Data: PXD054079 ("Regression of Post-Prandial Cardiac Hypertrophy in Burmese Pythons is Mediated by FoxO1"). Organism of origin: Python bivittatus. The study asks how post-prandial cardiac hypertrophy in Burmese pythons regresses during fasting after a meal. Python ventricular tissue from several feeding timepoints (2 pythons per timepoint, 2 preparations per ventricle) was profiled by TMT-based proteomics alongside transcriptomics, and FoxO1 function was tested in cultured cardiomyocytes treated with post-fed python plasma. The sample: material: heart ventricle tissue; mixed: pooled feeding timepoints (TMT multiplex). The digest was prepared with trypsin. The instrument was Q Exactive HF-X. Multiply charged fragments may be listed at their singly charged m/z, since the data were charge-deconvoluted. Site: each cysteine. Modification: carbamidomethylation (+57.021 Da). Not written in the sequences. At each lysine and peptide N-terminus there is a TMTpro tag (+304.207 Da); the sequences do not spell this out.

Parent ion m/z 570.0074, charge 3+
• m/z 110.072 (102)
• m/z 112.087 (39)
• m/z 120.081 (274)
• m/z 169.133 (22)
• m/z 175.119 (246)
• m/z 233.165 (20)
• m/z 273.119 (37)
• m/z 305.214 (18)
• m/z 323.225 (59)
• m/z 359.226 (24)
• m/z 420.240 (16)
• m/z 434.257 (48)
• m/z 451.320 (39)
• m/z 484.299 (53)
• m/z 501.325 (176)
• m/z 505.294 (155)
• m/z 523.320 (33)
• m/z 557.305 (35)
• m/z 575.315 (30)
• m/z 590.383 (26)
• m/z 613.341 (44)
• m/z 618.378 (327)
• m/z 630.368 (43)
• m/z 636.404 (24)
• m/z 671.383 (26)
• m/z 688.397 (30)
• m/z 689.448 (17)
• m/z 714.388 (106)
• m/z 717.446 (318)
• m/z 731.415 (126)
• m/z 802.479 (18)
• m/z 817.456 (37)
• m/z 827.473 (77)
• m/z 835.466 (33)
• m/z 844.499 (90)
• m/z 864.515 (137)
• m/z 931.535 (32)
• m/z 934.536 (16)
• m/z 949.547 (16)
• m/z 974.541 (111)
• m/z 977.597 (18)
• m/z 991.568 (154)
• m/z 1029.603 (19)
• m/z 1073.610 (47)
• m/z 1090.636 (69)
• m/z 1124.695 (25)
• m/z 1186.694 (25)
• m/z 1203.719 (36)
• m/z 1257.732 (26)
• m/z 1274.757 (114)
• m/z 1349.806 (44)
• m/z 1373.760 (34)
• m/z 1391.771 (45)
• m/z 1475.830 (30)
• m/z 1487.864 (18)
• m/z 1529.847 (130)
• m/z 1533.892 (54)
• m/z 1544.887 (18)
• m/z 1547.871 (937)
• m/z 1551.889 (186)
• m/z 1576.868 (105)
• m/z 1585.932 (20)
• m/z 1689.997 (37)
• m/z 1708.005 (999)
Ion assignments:
y1 175.119
y4 501.325
y5 630.368
y6 731.415
y7 844.499
y8 991.568
y9 1090.636
y10 1203.719
y11 1274.757
b1 434.257
b2 505.294
b3 618.378
b4 717.446
b5 864.515
b6 977.597
b11 1533.892
y4-NH3 484.299
y5-NH3 613.341
y6-NH3 714.388
y7-NH3 827.473
y8-NH3 974.541
y9-NH3 1073.610
y10-NH3 1186.694
y11-NH3 1257.732
a3 590.383
a4 689.448
precursor 1708.005
R-NH3 immonium 112.087
F immonium 120.081
whole tag 305.214
Proposed peptide: EALVFLTEGIRR
How sure: near certain
Not ruled out: -
PTMs: only the fixed ones
Matched intensity: 63%
Backbone bonds with an ion: 9 of 11
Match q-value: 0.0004
Taxon: Python bivittatus
Residues the ladder does not order: G9-R11